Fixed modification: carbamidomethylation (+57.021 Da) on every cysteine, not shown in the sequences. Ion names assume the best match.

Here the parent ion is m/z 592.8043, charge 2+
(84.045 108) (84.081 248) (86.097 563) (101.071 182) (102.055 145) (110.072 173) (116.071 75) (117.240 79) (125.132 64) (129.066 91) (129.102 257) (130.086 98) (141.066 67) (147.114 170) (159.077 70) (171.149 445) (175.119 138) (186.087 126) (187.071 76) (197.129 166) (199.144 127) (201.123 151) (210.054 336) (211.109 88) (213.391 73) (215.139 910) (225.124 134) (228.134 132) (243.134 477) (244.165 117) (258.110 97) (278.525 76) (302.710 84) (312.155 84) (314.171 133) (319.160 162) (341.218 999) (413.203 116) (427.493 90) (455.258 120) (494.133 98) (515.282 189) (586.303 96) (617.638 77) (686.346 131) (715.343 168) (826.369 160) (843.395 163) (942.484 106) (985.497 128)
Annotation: 84.045: immonium E-H2O; 84.081: immonium K-NH3; 86.097: immonium L/I; 101.071: immonium Q; 102.055: a1; 129.102: y1-H2O; 130.086: y1-NH3; 147.114: y1; 215.139: a2; 225.124: b2-H2O; 228.134: int. VQ; 243.134: b2; 244.165: y2; 258.110: int. QE; 341.218: y3; 413.203: y7-H2O 2+; 455.258: y4; 586.303: y5; 715.343: y6; 826.369: b7-H2O; 843.395: y7; 942.484: y8
Best match: ELVQEMNPPK (secure, 99%)
Molecular formula: C51H85N13O17S | Calculated mass: 1183.5907 Da | Error: +2.8 ppm | Backbone bonds with an ion: 8 of 9 | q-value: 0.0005 | Order not fixed by the main ion series: E1-L2

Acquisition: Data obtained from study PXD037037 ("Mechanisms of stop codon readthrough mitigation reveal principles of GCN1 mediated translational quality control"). Organisms in this study: Caenorhabditis elegans and Homo sapiens. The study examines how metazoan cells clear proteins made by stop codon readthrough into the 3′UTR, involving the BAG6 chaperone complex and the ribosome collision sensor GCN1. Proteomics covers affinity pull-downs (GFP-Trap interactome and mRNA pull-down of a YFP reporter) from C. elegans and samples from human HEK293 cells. Proteolytic enzyme: trypsin. Setup: Q Exactive HF, HCD.